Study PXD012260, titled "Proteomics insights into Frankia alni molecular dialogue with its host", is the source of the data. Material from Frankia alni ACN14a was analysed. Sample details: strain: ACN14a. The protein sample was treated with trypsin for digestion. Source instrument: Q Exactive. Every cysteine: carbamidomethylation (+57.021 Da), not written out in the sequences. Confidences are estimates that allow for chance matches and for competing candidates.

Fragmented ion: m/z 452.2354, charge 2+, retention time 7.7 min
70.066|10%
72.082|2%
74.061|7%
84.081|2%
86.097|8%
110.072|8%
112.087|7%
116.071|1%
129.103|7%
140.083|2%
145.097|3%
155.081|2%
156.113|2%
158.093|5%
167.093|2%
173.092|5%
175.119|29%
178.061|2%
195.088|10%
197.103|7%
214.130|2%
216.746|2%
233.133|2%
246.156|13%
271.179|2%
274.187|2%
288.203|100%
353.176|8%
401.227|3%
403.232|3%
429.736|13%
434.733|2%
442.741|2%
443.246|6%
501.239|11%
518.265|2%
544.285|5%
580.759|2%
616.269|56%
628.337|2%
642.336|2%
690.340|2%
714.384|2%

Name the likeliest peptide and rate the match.
1. GRTADDIR	99%

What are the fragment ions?
  288.203 y2
  616.269 b6
  175.119 y1
  501.239 b5
  86.097 imm. L/I
  74.061 imm. T
  112.087 imm. R-17
  197.103 b2-17
  173.092 int TA
  158.093 y1-17
  403.232 y3
  145.097 int TA-28
  271.179 y2-17
  690.340 y6
  518.265 y4
  214.130 b2
  155.081 int TA-18

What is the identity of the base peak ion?
The annotation at m/z 288.203 is y2, which stands for the last 2 residues (IR), charge 1+.

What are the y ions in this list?
y1, y2, y3, y4 and y6.